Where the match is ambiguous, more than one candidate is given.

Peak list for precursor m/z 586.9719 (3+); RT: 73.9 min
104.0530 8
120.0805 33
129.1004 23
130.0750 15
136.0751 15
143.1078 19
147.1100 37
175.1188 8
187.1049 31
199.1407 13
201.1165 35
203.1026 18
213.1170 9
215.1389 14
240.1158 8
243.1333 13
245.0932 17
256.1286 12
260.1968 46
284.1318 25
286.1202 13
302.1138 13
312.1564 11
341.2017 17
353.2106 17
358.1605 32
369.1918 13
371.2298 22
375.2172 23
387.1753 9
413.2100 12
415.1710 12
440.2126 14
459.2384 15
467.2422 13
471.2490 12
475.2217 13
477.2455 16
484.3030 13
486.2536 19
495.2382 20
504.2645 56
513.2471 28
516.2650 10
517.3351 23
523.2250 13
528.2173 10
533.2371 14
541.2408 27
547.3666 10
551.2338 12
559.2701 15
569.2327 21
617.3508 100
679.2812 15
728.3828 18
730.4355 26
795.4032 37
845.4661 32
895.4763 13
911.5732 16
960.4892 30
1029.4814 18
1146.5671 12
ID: LSIGIEDADDLLEDIK [99%]
Mods: none
Formula: C76H127N17O30
Precursor mass error: +0.2 ppm
Share of listed intensity explained: 38%
Bond coverage: 11 of 15
Ions assigned:
ion	m/z
y1	147.1100
y2	260.1968
internal IED	358.1605
b4	371.2298
y3	375.2172
internal DLLE	471.2490
y4-18	486.2536
y4	504.2645
y9^2	516.2650
y5	617.3508
b7	728.3828
y6	730.4355
y7	845.4661
y8	960.4892
b10	1029.4814
y10	1146.5671

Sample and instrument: The digest was prepared with trypsin.